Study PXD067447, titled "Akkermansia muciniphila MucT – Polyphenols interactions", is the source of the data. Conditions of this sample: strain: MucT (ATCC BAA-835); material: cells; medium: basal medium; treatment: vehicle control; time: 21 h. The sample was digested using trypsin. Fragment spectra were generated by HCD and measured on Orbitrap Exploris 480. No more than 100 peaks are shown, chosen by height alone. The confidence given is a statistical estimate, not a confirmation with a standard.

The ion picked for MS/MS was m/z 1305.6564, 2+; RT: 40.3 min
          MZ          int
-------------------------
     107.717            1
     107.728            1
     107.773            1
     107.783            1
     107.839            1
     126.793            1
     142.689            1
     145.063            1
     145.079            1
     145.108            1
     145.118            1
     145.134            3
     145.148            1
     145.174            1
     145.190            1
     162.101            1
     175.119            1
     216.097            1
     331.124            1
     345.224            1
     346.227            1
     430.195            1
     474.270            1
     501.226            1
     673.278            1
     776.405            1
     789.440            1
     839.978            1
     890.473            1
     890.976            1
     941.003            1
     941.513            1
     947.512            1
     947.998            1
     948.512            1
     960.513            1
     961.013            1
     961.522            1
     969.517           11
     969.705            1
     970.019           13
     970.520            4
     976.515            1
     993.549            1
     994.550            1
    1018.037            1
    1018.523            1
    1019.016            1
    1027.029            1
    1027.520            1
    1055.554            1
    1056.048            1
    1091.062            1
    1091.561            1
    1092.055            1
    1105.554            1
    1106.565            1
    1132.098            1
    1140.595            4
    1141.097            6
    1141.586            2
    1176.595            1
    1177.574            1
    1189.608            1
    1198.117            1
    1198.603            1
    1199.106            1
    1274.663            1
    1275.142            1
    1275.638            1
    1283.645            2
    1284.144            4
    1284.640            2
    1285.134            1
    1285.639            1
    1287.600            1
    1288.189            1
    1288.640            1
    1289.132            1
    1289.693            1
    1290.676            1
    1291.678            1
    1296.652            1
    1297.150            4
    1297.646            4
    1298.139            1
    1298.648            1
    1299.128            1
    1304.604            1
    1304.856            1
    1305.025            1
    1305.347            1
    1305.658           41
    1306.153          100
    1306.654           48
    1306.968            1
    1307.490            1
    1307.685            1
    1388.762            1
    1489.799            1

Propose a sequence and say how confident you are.
TNDVAGDGTTTATVLAESIYREGLR - very strong

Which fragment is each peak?
175.12 [y1], 216.10 [b2], 331.12 [b3], 345.22 [y3], 346.23 [y3 13C], 430.20 [b4], 474.27 [y4], 501.23 [b5], 673.28 [b7], 776.41 [y6-NH3], 789.44 [y14^2+], 890.47 [y16^2+], 890.98 [y16^2+ 13C], 941.00 [y17^2+], 960.51 [y18-H2O^2+], 961.01 [y18-NH3^2+], 961.52 [y18-NH3^2+ 13C], 969.52 [y18^2+], 970.02 [y18^2+ 13C], 970.52 [y18^2+ 13C2], 976.52 [y8-NH3], 993.55 [y8], 994.55 [y8 13C], 1018.04 [y19-H2O^2+], 1018.52 [y19-NH3^2+], 1019.02 [y19-NH3^2+ 13C], 1027.03 [y19^2+], 1055.55 [y20^2+], 1056.05 [y20^2+ 13C], 1091.06 [y21^2+], 1091.56 [y21^2+ 13C], 1092.06 [y21^2+ 13C2], 1105.55 [y9-NH3], 1106.57 [y9-NH3 13C], 1132.10 [y22-NH3^2+], 1140.60 [y22^2+], 1141.10 [y22^2+ 13C], 1176.60 [y10-NH3], 1189.61 [y23-NH3^2+], 1198.12 [y23^2+], 1289.69 [y11-NH3], 1296.65 [precursor-H2O^2+], 1297.15 [precursor-NH3^2+], 1297.65 [precursor-NH3^2+ 13C], 1298.14 [precursor-NH3^2+ 13C2], 1298.65 [precursor-NH3^2+ 13C3], 1305.66 [precursor^2+], 1306.15 [precursor^2+ 13C], 1306.65 [precursor^2+ 13C2], 1388.76 [y12-NH3], 1489.80 [y13-NH3]

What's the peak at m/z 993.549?
The signal at m/z 993.549 is annotated y8: the last 8 residues (SIYREGLR), charge 1+.